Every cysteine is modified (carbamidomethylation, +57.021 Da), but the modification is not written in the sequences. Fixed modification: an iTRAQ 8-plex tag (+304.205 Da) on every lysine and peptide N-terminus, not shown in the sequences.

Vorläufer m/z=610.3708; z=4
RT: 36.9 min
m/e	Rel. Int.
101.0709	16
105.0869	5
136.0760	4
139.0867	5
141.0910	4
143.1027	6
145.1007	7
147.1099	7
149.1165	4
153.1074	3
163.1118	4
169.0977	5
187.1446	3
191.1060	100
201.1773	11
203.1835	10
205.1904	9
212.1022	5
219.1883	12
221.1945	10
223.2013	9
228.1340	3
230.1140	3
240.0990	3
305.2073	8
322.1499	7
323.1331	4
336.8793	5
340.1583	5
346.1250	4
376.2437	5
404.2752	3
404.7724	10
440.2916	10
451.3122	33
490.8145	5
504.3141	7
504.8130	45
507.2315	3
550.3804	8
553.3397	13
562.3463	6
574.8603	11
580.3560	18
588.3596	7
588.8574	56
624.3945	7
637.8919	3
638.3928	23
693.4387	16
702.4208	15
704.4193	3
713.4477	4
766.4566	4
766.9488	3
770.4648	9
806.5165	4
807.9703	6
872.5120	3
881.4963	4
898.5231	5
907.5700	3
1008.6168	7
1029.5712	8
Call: AKAEPAVQQTLLEK
Assignment confidence: very strong, 99%
PTMs: only the fixed ones; Chemical formula: C88[13C]21H188N27[15N]3O31; Mass error: -5.4 ppm; Matched intensity: 47%; Precursor neutral mass: 2437.454 Da; Stretches of unproven order: none
Peak identities: b6^2+ at 588.8574, b4^2+ at 504.8130, y1 at 451.3122, b7^2+ at 638.3928, y2 at 580.3560, y3 at 693.4387, imm(Q) at 101.0709, b8^2+ at 702.4208, b5^2+ at 553.3397, b2^2+ at 404.7724, b3^2+ at 440.2916, cleaved tag at 305.2073, b4 at 1008.6168, y2-H2O at 562.3463, b10-H2O^2+ at 807.9703, b1 at 376.2437, b9^2+ at 766.4566, y4 at 806.5165, internal VQ at 228.1340, y5 at 907.5700

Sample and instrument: Species of origin: Capra hircus. Sample conditions: strain: Anhui white goat; material: ovary; itraq mix: prepubertal and pubertal ovaries. The protease here was trypsin. Note that the instrument was Q Exactive HF.